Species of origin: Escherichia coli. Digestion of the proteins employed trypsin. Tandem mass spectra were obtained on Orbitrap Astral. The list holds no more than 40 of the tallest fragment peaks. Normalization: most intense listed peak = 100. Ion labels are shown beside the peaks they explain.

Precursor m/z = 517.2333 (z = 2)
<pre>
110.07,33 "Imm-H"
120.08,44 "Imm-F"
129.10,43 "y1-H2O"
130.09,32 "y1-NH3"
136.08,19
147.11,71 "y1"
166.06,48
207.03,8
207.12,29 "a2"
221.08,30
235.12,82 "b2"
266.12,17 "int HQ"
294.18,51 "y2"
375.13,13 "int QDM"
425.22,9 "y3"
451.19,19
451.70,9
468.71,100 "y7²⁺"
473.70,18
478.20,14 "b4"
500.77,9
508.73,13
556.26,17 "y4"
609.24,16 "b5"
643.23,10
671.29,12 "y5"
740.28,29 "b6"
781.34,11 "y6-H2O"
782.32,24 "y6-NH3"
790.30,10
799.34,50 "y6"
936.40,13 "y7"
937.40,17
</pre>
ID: PHQDMMFK - secure, 99%
Chemical formula: C45H68N12O12S2
Calculated mass: 1032.4521 Da
Mass error: -0.1 ppm
Share of listed intensity explained: 77%
Bonds covered: 7 of 7
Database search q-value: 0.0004
Protein match: Periplasmic chaperone Spy (spy, Q8XDZ4)
Position in protein: 46-53
Species: Escherichia coli
Neutral mass: 1032.452 Da
Termini: one end was not made by the enzyme